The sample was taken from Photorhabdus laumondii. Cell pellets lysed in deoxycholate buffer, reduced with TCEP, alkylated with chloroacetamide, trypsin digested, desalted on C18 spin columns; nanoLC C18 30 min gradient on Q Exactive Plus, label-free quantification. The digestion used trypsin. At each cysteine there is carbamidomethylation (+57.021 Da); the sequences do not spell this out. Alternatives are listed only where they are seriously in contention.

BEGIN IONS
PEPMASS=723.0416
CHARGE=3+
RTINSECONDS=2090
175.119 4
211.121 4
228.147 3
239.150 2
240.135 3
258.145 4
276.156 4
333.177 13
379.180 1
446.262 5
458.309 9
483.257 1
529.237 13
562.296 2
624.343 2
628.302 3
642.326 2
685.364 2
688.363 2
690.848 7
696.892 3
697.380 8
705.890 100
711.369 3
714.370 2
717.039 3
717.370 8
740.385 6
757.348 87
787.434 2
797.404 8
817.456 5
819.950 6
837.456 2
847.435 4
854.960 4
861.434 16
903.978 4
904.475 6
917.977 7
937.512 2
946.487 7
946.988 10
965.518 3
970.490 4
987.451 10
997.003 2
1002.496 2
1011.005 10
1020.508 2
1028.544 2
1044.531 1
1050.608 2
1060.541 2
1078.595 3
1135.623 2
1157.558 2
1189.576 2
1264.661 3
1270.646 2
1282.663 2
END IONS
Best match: ARGEDIDPLRQEVNQLGEK [very high]
Monoisotopic mass: 2166.1029 Da
Protein: Serine--tRNA ligase (serS, Q7N6E7)
Protein positions: 63-81
Fragment assignments:
211.121 → b2-NH3
228.147 → b2
258.145 → y2-H2O
276.156 → y2
333.177 → y3
379.180 → b7(2+)
446.262 → y4
529.237 → b5
562.296 → b10(2+)
624.343 → int(PLRQE)
642.326 → b6
688.363 → y6
690.848 → b12(2+)
696.892 → y12-H2O(2+)
697.380 → y12-NH3(2+)
705.890 → y12(2+)
717.039 → p-H2O(3+)
717.370 → p-NH3(3+)
740.385 → b13(2+)
757.348 → b7
787.434 → y7
797.404 → b14(2+)
819.950 → y14(2+)
861.434 → b15(2+)
917.977 → b16(2+)
946.487 → b17(2+)
946.988 → b17(2+) isotope
970.490 → y17(2+)
1002.496 → b18-NH3(2+)
1011.005 → b18(2+)
1044.531 → y9
Looks chimeric with: VRENEPFDVALR (2+), giving y1 175.119, y4 458.309, b5 628.302, y7 817.456, b8 987.451, y9 1060.541, b10 1157.558, y10 1189.576, b11 1270.646